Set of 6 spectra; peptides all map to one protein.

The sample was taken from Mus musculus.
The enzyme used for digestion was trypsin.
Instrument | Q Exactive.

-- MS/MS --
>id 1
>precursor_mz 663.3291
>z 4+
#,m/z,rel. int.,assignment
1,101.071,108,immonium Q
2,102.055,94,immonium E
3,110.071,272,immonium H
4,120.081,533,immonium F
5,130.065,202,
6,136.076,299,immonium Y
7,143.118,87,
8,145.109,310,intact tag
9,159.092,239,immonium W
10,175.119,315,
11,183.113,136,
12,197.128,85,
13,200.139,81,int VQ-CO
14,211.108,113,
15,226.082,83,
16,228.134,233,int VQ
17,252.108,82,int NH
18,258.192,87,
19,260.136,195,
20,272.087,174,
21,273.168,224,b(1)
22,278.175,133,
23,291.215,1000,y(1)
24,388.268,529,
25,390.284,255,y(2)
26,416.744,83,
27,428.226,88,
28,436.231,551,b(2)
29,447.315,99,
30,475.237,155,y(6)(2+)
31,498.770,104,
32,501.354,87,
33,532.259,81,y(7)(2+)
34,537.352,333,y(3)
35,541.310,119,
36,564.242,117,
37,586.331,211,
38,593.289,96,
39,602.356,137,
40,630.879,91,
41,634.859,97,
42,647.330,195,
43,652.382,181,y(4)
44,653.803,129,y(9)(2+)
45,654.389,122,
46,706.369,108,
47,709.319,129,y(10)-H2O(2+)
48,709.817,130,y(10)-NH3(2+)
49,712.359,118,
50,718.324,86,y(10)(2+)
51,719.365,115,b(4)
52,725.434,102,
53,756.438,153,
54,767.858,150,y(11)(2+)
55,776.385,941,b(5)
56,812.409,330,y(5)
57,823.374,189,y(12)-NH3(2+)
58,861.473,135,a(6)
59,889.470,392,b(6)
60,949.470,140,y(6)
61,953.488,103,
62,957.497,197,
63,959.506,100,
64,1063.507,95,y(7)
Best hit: [iTRAQ4plex]-QYPWGIVQVENENHC[Carbamidomethyl]DFVK[iTRAQ4plex]
How sure: 0.99
Close rivals: none in contention

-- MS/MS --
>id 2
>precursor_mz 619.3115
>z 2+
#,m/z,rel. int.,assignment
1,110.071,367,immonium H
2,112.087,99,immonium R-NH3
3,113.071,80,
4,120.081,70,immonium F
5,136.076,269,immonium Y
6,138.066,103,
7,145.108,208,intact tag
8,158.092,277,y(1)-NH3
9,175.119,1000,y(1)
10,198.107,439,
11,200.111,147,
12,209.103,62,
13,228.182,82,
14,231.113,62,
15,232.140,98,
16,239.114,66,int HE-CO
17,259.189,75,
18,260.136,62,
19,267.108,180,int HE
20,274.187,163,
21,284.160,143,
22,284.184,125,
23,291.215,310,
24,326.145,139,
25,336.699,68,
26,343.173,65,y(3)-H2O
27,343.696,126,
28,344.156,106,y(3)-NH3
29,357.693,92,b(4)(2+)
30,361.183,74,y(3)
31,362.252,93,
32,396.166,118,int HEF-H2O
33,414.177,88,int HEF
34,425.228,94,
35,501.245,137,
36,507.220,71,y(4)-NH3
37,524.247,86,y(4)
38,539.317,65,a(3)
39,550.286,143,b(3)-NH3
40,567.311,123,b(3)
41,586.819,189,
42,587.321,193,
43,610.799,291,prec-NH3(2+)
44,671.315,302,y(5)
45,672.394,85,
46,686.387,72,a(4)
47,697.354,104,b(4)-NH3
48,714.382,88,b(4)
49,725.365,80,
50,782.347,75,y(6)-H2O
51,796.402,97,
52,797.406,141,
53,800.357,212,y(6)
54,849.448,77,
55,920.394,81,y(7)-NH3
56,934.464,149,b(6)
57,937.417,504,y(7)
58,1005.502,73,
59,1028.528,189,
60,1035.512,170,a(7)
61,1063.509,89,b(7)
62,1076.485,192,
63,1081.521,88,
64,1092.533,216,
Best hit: [iTRAQ4plex]-RHEFYGER
How sure: 0.99
Close rivals: none in contention

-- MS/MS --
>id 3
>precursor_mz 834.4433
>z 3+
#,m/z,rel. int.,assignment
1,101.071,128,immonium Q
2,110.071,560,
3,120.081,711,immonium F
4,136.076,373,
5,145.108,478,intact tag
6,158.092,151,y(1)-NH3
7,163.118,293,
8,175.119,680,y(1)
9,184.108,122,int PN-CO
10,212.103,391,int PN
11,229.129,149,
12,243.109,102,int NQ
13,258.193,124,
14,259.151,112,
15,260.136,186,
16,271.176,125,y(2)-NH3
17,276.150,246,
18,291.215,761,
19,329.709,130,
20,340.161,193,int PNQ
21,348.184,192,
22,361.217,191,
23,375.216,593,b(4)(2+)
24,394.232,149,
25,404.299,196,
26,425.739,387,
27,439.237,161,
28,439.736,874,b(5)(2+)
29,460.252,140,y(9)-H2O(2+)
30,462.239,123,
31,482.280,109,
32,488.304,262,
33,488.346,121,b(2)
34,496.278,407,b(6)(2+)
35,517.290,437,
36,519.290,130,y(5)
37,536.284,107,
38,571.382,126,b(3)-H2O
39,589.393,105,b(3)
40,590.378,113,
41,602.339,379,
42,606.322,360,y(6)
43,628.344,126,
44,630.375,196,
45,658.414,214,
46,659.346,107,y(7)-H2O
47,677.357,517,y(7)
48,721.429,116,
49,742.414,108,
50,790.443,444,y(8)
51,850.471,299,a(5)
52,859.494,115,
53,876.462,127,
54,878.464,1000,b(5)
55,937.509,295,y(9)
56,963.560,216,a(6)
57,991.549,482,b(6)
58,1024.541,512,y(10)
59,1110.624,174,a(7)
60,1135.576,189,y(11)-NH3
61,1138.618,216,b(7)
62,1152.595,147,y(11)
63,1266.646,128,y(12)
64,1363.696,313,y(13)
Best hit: [iTRAQ4plex]-K[iTRAQ4plex]ATC[Carbamidomethyl]ELFPNQSFLASGSSIR
How sure: 0.99
Close rivals: none in contention

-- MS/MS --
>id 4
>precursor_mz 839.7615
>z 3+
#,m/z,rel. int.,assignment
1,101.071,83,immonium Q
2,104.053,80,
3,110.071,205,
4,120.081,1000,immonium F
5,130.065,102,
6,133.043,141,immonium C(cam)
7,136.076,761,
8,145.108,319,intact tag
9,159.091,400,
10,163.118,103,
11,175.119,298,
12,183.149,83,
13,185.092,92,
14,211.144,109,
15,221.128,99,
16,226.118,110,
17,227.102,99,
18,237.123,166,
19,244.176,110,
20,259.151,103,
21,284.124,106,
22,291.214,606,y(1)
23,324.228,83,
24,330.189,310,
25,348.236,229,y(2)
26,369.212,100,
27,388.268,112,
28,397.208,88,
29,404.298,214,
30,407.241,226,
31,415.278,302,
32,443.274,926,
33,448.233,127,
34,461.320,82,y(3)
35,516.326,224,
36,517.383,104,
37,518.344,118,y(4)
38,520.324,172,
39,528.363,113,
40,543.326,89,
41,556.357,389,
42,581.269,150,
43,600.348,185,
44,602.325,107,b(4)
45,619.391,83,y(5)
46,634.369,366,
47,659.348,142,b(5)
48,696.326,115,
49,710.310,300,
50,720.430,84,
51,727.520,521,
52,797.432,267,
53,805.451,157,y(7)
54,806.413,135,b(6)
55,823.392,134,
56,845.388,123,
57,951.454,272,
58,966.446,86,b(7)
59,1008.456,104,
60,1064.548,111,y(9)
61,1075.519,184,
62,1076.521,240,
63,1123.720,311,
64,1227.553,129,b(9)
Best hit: [iTRAQ4plex]-SIEQGFC[Carbamidomethyl]FNILC[Carbamidomethyl]VGETGIGK[iTRAQ4plex]
How sure: 0.99
Close rivals: none in contention

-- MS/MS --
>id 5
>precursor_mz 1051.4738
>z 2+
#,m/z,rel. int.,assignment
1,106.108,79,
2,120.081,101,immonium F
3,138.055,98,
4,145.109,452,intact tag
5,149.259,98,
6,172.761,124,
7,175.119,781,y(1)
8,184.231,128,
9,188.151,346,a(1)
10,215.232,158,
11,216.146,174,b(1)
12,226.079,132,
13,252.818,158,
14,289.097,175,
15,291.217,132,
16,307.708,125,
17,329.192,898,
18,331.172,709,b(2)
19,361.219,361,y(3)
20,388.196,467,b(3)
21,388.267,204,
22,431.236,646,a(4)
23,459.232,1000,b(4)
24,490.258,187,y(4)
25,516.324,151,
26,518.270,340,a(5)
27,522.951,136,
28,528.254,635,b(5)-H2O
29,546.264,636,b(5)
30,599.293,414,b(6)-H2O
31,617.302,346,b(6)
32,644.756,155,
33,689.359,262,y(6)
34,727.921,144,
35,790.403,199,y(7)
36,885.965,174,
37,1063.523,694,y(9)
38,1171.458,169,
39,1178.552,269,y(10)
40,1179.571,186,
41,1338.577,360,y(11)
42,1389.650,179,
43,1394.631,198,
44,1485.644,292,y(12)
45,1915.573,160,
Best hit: [iTRAQ4plex]-ADGASAFC[Carbamidomethyl]DC[Carbamidomethyl]LTAQESVR
How sure: 0.99
Close rivals: none in contention

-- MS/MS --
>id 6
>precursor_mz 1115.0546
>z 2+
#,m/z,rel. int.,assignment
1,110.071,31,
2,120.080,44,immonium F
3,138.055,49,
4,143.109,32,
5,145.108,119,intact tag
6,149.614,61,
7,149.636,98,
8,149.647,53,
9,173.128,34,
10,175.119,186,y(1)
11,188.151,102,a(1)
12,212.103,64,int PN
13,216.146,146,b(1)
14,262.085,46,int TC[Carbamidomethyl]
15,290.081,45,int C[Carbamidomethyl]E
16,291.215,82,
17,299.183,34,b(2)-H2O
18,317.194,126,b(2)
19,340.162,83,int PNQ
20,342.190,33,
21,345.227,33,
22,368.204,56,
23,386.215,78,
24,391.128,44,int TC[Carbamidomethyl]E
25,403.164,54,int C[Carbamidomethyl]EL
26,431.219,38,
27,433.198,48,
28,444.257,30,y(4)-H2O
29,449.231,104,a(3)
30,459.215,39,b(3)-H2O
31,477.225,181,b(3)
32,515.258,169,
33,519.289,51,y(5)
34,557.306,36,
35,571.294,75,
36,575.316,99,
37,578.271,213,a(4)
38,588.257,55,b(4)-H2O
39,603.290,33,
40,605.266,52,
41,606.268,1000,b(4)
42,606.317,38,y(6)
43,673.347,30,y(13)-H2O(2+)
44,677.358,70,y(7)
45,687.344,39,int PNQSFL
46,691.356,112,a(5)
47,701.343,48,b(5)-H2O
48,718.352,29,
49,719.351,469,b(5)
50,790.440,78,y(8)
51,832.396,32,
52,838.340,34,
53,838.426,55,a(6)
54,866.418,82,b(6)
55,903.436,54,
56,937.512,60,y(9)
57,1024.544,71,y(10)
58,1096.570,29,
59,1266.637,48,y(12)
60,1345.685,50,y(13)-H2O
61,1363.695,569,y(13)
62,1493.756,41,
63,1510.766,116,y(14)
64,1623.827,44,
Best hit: [iTRAQ4plex]-ATC[Carbamidomethyl]ELFPNQSFLASGSSIR
How sure: 0.99
Close rivals: none in contention

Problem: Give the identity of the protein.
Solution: Septin-10 (Septin10, Q8C650).

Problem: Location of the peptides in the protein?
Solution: SIEQGFCFNILCVGETGIGK (33-52), QYPWGIVQVENENHCDFVK (252-270), RHEFYGER (325-332), KATCELFPNQSFLASGSSIR (397-416), ATCELFPNQSFLASGSSIR (398-416), ADGASAFCDCLTAQESVR (424-441).

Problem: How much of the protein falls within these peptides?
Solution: They account for 85 of the protein's 452 residues (19%).